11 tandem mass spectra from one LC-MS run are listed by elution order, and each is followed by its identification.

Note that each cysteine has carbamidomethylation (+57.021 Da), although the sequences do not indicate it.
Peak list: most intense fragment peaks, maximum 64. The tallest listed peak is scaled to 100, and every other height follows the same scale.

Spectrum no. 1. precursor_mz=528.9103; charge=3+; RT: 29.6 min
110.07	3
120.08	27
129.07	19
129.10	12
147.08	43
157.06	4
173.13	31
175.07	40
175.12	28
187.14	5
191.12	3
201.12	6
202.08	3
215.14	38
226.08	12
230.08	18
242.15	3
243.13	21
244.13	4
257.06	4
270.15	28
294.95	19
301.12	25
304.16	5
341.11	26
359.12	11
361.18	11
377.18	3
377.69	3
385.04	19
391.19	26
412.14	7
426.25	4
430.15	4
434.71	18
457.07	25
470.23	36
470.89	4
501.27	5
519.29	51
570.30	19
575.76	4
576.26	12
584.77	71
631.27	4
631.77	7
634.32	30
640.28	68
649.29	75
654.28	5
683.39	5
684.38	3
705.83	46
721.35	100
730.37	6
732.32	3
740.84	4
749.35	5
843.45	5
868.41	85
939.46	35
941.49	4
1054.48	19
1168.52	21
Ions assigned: y(1) (175.12), y(2) (304.16), y(3) (391.19), y(4) (519.29), y(5) (634.32), y(6) (721.35), y(6)²⁺ (361.18), y(7) (868.41), y(7)²⁺ (434.71), y(8) (939.46), y(8)²⁺ (470.23), y(9) (1054.48), y(10) (1168.52), y(10)²⁺ (584.77), y(11)²⁺ (649.29), y(12)²⁺ (705.83), y(12)³⁺ (470.89), y(13)²⁺ (749.35), b(2) (175.07), y(10)-H2O²⁺ (575.76), y(10)-NH3²⁺ (576.26), y(11)-H2O²⁺ (640.28), y(13)-NH3²⁺ (740.84), b(2)-H2O (157.06), b(3)-H2O (270.15), a(2) (147.08), int(SL-CO) (173.13), int(SL) (201.12), int(ND-CO) (202.08), int(LE-CO) (215.14), int(ND) (230.08), int(LE) (243.13), int(NDA) (301.12), int(END-H2O) (341.11), int(END) (359.12), Imm-F (120.08)
Best hit: SSLENDAFSDKSER [very high]
Elemental formula: C64H101N19O28
Calculated monoisotopic mass: 1583.7063 Da
Share of listed intensity explained: 84%
Bond coverage: 13 of 13
From protein: Oxysterol-binding protein-related protein 5 (OSBPL5, Q9H0X9)
Species: Homo sapiens

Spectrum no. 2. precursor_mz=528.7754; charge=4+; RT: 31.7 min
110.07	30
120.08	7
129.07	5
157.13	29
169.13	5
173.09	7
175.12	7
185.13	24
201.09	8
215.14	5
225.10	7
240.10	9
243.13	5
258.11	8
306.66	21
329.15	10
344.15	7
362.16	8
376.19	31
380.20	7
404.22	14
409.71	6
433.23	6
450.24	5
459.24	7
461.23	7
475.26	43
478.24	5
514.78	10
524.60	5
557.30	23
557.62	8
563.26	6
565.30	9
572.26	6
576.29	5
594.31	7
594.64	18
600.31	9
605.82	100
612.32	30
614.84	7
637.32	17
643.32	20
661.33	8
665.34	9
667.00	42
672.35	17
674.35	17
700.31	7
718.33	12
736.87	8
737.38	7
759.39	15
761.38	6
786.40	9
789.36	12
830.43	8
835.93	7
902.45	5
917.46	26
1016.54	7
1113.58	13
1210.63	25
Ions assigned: y(1) (175.12), y(3) (376.19), y(4) (475.26), y(5) (612.32), y(5)²⁺ (306.66), y(6) (759.39), y(6)²⁺ (380.20), y(7) (830.43), y(8) (917.46), y(8)²⁺ (459.24), y(10) (1113.58), y(10)²⁺ (557.30), y(11) (1210.63), y(11)²⁺ (605.82), y(11)³⁺ (404.22), y(12)²⁺ (674.35), y(14)²⁺ (786.40), y(14)³⁺ (524.60), y(15)²⁺ (835.93), y(15)³⁺ (557.62), y(16)³⁺ (600.31), y(17)³⁺ (643.32), y(18)³⁺ (667.00), b(2) (185.13), b(8) (902.45), y(5)-H2O (594.31), y(12)-H2O²⁺ (665.34), a(2) (157.13), int(AE-CO) (173.09), int(AE) (201.09), int(SH) (225.10), int(EQ-H2O) (240.10), int(EQ) (258.11), int(AEQ) (329.15), int(SHH-H2O) (344.15), int(SHH) (362.16), int(VSHH) (461.23), Imm-H (110.07), Imm-F (120.08)
Best hit: IAEQVSHHPPVSAFHVSNR [very high]
Elemental formula: C93H142N30O27
Calculated monoisotopic mass: 2111.0661 Da
Share of listed intensity explained: 77%
Bond coverage: 15 of 18
From protein: Oxysterol-binding protein-related protein 5 (OSBPL5, Q9H0X9)
Species: Homo sapiens

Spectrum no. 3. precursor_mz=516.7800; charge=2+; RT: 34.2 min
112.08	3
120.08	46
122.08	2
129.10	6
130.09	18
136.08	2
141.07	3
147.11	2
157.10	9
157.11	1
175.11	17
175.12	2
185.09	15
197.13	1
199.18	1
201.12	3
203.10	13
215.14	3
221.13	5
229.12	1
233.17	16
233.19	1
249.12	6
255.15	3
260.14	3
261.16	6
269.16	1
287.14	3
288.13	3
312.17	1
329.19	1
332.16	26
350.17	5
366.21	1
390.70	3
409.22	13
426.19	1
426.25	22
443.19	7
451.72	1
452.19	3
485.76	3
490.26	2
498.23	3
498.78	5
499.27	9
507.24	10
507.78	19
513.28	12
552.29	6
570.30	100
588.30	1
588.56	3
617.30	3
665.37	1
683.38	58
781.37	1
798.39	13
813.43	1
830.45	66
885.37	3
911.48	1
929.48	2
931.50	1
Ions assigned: y(1) (175.12), y(3) (329.19), y(4) (426.25), y(5) (513.28), y(6) (570.30), y(7) (683.38), y(8) (830.45), y(9) (931.50), b(2) (203.10), b(3) (350.17), y(1)-H2O (157.11), y(2)-NH3 (255.15), y(3)-NH3 (312.17), y(4)-NH3 (409.22), y(6)-H2O (552.29), y(7)-H2O (665.37), y(8)-NH3 (813.43), b(2)-H2O (185.09), b(3)-H2O (332.16), a(2) (175.11), int(TF-CO) (221.13), int(FL-CO) (233.17), int(TF) (249.12), int(FL) (261.16), Imm-F (120.08)
Best hit: TTFLGSPGPR [very high]
Elemental formula: C46H73N13O14
Calculated monoisotopic mass: 1031.5400 Da
Share of listed intensity explained: 73%
Bond coverage: 8 of 9
From protein: Oxysterol-binding protein-related protein 5 (OSBPL5, Q9H0X9)
Species: Homo sapiens

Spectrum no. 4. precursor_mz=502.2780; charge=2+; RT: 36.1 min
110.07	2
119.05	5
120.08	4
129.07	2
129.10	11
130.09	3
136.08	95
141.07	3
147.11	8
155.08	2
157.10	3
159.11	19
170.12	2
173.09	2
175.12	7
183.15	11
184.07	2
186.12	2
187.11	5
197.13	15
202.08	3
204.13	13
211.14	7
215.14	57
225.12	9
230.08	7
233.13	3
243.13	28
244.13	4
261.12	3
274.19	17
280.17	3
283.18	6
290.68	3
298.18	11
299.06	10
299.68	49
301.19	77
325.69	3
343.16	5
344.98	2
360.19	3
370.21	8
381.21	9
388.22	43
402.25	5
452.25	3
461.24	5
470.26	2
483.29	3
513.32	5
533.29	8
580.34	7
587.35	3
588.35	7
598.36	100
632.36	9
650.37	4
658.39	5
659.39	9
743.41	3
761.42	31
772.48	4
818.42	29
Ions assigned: y(1) (147.11), y(2) (204.13), y(3) (301.19), y(4) (388.22), y(6) (598.36), y(6)²⁺ (299.68), y(7) (761.42), y(7)²⁺ (381.21), b(2) (243.13), y(1)-H2O (129.10), y(1)-NH3 (130.09), y(2)-H2O (186.12), y(2)-NH3 (187.11), y(3)-H2O (283.18), y(4)-H2O (370.21), y(5)-H2O (483.29), y(6)-H2O (580.34), y(6)-H2O²⁺ (290.68), y(7)-H2O (743.41), b(2)-H2O (225.12), a(2) (215.14), int(PG) (155.08), int(PL-CO) (183.15), int(PL) (211.14), int(YP-CO) (233.13), int(YP) (261.12), int(PLS-H2O) (280.17), int(PLS) (298.18), int(PLSPG) (452.25), int(YPLS) (461.24), Imm-Y (136.08)
Best hit: ELYPLSPGK [very high]
Elemental formula: C47H74N10O14
Calculated monoisotopic mass: 1002.5386 Da
Share of listed intensity explained: 75%
Bond coverage: 6 of 8
From protein: Oxysterol-binding protein-related protein 5 (OSBPL5, Q9H0X9)
Species: Homo sapiens

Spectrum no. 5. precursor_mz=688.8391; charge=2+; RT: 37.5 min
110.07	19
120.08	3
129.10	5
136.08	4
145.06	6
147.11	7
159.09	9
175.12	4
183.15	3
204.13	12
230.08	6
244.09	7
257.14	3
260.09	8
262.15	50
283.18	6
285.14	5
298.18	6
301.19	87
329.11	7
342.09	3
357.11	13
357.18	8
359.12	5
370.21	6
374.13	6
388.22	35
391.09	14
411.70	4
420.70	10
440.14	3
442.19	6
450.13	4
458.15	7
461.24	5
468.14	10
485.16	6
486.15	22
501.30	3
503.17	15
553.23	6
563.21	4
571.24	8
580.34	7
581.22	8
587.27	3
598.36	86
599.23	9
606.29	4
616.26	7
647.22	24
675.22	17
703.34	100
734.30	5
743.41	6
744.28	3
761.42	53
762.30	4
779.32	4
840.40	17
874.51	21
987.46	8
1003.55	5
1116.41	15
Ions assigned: y(1) (147.11), y(2) (204.13), y(3) (301.19), y(4) (388.22), y(5) (501.30), y(6) (598.36), y(7) (761.42), y(8) (874.51), y(9) (1003.55), b(2) (145.06), b(3) (260.09), b(4) (374.13), b(5) (503.17), b(6) (616.26), b(7) (779.32), y(1)-H2O (129.10), y(3)-H2O (283.18), y(4)-H2O (370.21), y(6)-H2O (580.34), y(7)-H2O (743.41), b(4)-NH3 (357.11), b(5)-H2O (485.16), b(5)-NH3 (486.15), b(6)-NH3 (599.23), b(7)-NH3 (762.30), int(DN) (230.08), int(NE) (244.09), int(PLS) (298.18), int(NEL) (357.18), int(DNE) (359.12), int(YPLS) (461.24), Imm-Y (136.08)
Best hit: SGDNELYPLSPGK [very high]
Elemental formula: C60H93N15O22
Calculated monoisotopic mass: 1375.6620 Da
Share of listed intensity explained: 55%
Bond coverage: 11 of 12
From protein: Oxysterol-binding protein-related protein 5 (OSBPL5, Q9H0X9)
Species: Homo sapiens

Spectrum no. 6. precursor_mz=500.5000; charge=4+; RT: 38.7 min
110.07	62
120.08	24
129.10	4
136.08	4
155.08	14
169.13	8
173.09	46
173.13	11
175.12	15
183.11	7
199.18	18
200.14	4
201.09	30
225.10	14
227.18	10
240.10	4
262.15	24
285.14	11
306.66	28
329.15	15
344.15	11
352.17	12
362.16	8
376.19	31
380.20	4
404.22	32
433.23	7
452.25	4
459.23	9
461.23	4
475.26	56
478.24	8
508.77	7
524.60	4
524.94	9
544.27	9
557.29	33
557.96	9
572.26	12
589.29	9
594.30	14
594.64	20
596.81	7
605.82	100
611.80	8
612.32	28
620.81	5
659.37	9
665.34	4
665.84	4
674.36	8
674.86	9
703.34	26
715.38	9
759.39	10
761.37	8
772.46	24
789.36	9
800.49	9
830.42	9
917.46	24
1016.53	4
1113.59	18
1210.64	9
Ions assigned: y(1) (175.12), y(3) (376.19), y(4) (475.26), y(5) (612.32), y(5)²⁺ (306.66), y(6) (759.39), y(6)²⁺ (380.20), y(7) (830.42), y(8) (917.46), y(8)²⁺ (459.23), y(9) (1016.53), y(9)²⁺ (508.77), y(10) (1113.59), y(10)²⁺ (557.29), y(11) (1210.64), y(11)²⁺ (605.82), y(11)³⁺ (404.22), y(12)²⁺ (674.36), y(14)³⁺ (524.60), b(2) (201.09), b(3) (329.15), b(7) (789.36), b(12)²⁺ (620.81), y(5)-H2O (594.30), y(11)-H2O²⁺ (596.81), y(12)-H2O²⁺ (665.34), y(12)-NH3²⁺ (665.84), b(12)-H2O²⁺ (611.80), a(2) (173.09), a(7) (761.37), int(SH) (225.10), int(FH) (285.14), int(SHH-H2O) (344.15), int(SHH) (362.16), int(VSHH) (461.23), Imm-H (110.07), Imm-F (120.08), y(12)²⁺ iso1 (674.86)
Best hit: AEQVSHHPPVSAFHVSNR [high]
Elemental formula: C87H131N29O26
Calculated monoisotopic mass: 1997.9820 Da
Share of listed intensity explained: 72%
Bond coverage: 14 of 17
From protein: Oxysterol-binding protein-related protein 5 (OSBPL5, Q9H0X9)
Species: Homo sapiens

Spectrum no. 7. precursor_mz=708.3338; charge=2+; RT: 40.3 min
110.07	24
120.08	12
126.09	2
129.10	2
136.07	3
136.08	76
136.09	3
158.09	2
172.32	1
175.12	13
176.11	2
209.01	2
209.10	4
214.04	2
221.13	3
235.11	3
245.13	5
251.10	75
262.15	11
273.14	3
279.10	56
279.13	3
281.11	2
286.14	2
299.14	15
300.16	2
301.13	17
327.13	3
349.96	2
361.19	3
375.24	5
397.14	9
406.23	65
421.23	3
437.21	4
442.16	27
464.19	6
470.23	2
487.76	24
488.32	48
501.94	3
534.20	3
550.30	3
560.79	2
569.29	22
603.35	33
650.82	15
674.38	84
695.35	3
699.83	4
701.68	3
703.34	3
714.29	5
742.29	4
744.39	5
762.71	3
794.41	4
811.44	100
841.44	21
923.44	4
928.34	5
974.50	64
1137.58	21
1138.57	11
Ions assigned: y(1) (175.12), y(2) (262.15), y(3) (375.24), y(4) (488.32), y(5) (603.35), y(6) (674.38), y(7) (811.44), y(7)²⁺ (406.23), y(8) (974.50), y(8)²⁺ (487.76), y(9) (1137.58), y(9)²⁺ (569.29), y(10)²⁺ (650.82), b(2) (279.10), b(3) (442.16), b(5) (742.29), b(7) (928.34), y(1)-NH3 (158.09), y(2)-NH3 (245.13), a(2) (251.10), a(5) (714.29), prec-NH3²⁺ (699.83), int(HA) (209.10), int(YH-CO) (273.14), int(YY-CO) (299.14), int(ADL) (300.16), int(YH) (301.13), int(YY) (327.13), int(HADL) (437.21), Imm-H (110.07), Imm-Y (136.08)
Best hit: DYYYHADLLSR [very high]
Elemental formula: C65H90N16O20
Calculated monoisotopic mass: 1414.6517 Da
Share of listed intensity explained: 86%
Bond coverage: 10 of 10
From protein: Oxysterol-binding protein-related protein 5 (OSBPL5, Q9H0X9)
Species: Homo sapiens

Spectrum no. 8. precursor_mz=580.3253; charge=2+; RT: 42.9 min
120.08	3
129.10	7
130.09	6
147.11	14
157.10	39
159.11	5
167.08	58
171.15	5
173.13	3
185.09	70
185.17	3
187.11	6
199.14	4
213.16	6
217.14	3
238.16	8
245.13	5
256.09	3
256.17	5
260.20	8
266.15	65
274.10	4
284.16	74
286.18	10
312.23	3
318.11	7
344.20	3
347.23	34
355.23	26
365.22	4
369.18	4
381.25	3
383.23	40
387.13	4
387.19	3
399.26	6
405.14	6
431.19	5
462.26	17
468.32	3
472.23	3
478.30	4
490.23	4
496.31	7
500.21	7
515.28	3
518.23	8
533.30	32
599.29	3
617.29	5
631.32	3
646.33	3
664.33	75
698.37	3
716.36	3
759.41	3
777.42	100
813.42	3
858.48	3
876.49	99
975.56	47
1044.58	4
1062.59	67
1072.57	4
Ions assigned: y(1) (147.11), y(2) (260.20), y(3) (347.23), y(4) (462.26), y(5) (533.30), y(6) (664.33), y(7) (777.42), y(8) (876.49), y(9) (975.56), y(10) (1062.59), b(2) (185.09), b(3) (284.16), b(4) (383.23), b(5) (496.31), b(8) (813.42), y(1)-H2O (129.10), y(1)-NH3 (130.09), y(5)-H2O (515.28), y(6)-H2O (646.33), y(7)-H2O (759.41), y(8)-H2O (858.48), y(10)-H2O (1044.58), b(2)-H2O (167.08), b(3)-H2O (266.15), b(4)-H2O (365.22), b(5)-H2O (478.30), a(2) (157.10), a(3) (256.17), a(4) (355.23), a(5) (468.32), int(SV-CO) (159.11), int(VV-CO) (171.15), int(VI-CO) (185.17), int(SV) (187.11), int(VV) (199.14), int(VI) (213.16), int(IM-CO) (217.14), int(IM) (245.13), int(ADS-H2O) (256.09), int(ADS) (274.10), int(SVV) (286.18), int(VVI) (312.23), int(MAD) (318.11), int(VIM) (344.20), int(ADSL) (387.19), int(SVVI) (399.26), int(MADS) (405.14), int(IMAD) (431.19)
Best hit: PSVVIMADSLK [very high]
Elemental formula: C51H90N12O16S
Calculated monoisotopic mass: 1158.6318 Da
Share of listed intensity explained: 94%
Bond coverage: 10 of 10
From protein: Oxysterol-binding protein-related protein 5 (OSBPL5, Q9H0X9)
Species: Homo sapiens

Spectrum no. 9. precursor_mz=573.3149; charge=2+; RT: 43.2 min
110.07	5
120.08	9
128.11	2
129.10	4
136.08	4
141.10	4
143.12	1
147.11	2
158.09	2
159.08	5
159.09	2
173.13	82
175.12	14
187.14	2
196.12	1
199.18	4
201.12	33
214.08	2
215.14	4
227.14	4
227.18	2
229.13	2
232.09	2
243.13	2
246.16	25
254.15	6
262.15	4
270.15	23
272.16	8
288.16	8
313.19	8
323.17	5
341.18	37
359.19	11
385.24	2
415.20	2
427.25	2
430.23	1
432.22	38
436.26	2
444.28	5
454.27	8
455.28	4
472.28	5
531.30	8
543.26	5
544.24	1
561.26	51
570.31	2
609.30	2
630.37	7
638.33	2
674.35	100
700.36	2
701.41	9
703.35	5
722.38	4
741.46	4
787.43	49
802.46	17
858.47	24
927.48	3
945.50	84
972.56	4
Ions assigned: y(1) (175.12), y(2) (246.16), y(4) (432.22), y(5) (561.26), y(6) (674.35), y(7) (787.43), y(8) (858.47), y(9) (945.50), b(2) (201.12), b(3) (288.16), b(4) (359.19), b(5) (472.28), y(1)-NH3 (158.09), y(2)-NH3 (229.13), y(4)-NH3 (415.20), y(5)-H2O (543.26), y(9)-H2O (927.48), b(3)-H2O (270.15), b(4)-H2O (341.18), b(5)-H2O (454.27), a(2) (173.13), a(5) (444.28), int(SA) (159.08), int(IL-CO) (199.18), int(LE-CO) (215.14), int(IL) (227.18), int(LE) (243.13), int(LSAI) (385.24), int(AILE) (427.25)
Best hit: SLSAILEGEAR [very high]
Elemental formula: C48H84N14O18
Calculated monoisotopic mass: 1144.6088 Da
Share of listed intensity explained: 81%
Bond coverage: 8 of 10
From protein: Oxysterol-binding protein-related protein 8 (OSBPL8, Q9BZF1)
Species: Homo sapiens

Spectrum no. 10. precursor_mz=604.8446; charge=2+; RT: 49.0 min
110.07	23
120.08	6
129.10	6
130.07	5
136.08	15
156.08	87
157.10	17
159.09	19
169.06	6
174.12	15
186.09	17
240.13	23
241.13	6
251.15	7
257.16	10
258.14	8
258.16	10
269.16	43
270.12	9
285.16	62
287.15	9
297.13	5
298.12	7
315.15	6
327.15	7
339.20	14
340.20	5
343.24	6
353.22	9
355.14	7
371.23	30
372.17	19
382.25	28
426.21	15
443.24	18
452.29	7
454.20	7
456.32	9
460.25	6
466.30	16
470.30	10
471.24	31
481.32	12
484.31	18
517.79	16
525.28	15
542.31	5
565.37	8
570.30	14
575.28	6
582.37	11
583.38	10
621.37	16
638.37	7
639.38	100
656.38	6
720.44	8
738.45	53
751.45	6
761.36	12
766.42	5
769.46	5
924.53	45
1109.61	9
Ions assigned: y(1) (156.08), y(2) (269.16), y(3) (382.25), y(4) (481.32), y(5) (582.37), y(6) (639.38), y(7) (738.45), y(8) (924.53), y(10) (1109.61), b(2) (157.10), b(3) (285.16), b(4) (471.24), b(5) (570.30), y(2)-H2O (251.15), y(6)-H2O (621.37), y(7)-H2O (720.44), y(9)-H2O²⁺ (517.79), a(2) (129.10), a(3) (257.16), a(4) (443.24), a(5) (542.31), int(GQ) (186.09), int(VGT-H2O) (240.13), int(VGT) (258.14), int(QW-CO) (287.15), int(QW) (315.15), int(GTVL) (371.23), int(GQW) (372.17), Imm-H (110.07), Imm-W (159.09)
Best hit: VGQWVGTVLLH [very high]
Elemental formula: C57H89N15O14
Calculated monoisotopic mass: 1207.6713 Da
Share of listed intensity explained: 71%
Bond coverage: 10 of 10
From protein: Oxysterol-binding protein-related protein 5 (OSBPL5, Q9H0X9)
Species: Homo sapiens

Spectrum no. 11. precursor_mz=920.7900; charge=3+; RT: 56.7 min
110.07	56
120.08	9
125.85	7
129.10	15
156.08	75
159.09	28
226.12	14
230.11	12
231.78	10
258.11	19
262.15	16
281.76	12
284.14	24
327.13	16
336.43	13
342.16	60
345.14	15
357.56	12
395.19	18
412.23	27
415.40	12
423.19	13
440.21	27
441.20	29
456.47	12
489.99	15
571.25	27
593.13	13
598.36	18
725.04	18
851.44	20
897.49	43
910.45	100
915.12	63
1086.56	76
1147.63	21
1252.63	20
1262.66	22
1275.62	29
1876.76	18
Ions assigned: y(1) (156.08), y(2) (342.16), y(7) (910.45), y(10) (1275.62), y(17)²⁺ (1086.56), b(2) (258.11), b(3) (345.14), b(3)-H2O (327.13), b(4)-H2O (440.21), b(4)-NH3 (441.20), b(5)-H2O (571.25), a(2) (230.11), prec-NH3³⁺ (915.12), int(PQ) (226.12), int(PW) (284.14), int(PWK) (412.23), Imm-H (110.07), Imm-F (120.08), Imm-W (159.09)
Best hit: QESLMPWKPQLFHLDPITQEWH [high]
Elemental formula: C129H186N32O34S
Calculated monoisotopic mass: 2759.3530 Da
Share of listed intensity explained: 67%
Bond coverage: 7 of 21
From protein: Oxysterol-binding protein-related protein 5 (OSBPL5, Q9H0X9)
Species: Homo sapiens

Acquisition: The origin of the sample is Homo sapiens. Frag. method: HCD.